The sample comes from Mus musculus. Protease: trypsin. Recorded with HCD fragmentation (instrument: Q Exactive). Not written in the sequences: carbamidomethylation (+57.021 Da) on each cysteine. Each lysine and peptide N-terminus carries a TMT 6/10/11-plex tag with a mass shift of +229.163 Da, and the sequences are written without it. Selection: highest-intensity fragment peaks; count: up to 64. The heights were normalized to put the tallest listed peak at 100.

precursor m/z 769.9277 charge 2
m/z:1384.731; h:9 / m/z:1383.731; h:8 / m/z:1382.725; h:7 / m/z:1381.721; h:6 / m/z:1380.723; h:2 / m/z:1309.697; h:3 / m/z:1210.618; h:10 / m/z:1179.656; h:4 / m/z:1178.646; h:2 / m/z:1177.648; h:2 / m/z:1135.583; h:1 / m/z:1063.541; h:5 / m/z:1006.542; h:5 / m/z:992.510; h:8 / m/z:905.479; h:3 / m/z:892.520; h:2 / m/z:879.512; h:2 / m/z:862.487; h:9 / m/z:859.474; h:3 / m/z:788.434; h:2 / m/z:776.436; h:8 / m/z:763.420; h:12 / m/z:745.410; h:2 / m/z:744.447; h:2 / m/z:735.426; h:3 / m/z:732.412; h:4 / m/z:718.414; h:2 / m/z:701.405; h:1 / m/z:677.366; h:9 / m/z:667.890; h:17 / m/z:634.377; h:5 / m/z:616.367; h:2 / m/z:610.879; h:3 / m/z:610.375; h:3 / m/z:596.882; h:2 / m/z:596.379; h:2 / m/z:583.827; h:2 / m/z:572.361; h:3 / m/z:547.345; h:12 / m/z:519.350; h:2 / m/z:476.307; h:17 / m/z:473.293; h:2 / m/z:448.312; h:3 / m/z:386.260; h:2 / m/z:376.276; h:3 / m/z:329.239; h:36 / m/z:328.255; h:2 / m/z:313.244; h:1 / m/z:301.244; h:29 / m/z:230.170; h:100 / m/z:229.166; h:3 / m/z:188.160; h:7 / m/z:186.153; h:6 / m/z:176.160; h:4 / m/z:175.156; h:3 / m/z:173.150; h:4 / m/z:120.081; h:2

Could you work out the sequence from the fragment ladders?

Precursor m/z 769.9277, charge 2+, neutral mass 1537.841 Da.

y series (read from the C-terminus; start 19.018, water plus a proton):
y 677.366: +658.348 = a gap that this step does not resolve
y 776.436: +99.070 = V
y 905.479: +129.043 = E
y 992.510: +87.031 = S
y 1063.541: +71.031 = A
y 1210.618: +147.077 = F
The gap from the last y ion to the whole peptide (MH+) is 328.23, which corresponds to V with the terminal +229.16

b fragments, read from the N-terminus, starting with one proton (1.007):
b1 329.239: +328.232 = V with the terminal +229.16
b2 476.307: +147.068 = F
b3 547.345: +71.038 = A
b4 634.377: +87.032 = S
b5 763.420: +129.043 = E
b6 862.487: +99.067 = V
Final b -> MH+ less water: 658.35 = a gap that this step does not resolve

From these steps alone: VFASEV[658.348].

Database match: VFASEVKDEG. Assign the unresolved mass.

K[TMT6plex]DEG accounts for the 658.348 gap (calc. 658.349).
The whole peptide comes to 1537.839 Da, against 1537.841 measured.

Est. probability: 99%
Marked peaks: immonium F = 120.081, cleaved tag = 230.170, a1 = 301.244, b1 = 329.239, a2 = 448.312, KD internal = 473.293, b2 = 476.307, a3 = 519.350, b3 = 547.345, VKD internal = 572.361, b7++ = 610.375, b7++ M+1 = 610.879, b4-H2O = 616.367, b4 = 634.377, b8++ = 667.890, y4 = 677.366, EVKD internal = 701.405, b9++ = 732.412, a5 = 735.426, b5-H2O = 745.410, b5 = 763.420, y5 = 776.436, b6 = 862.487, y6 = 905.479, y7 = 992.510, y8 = 1063.541, y9 = 1210.618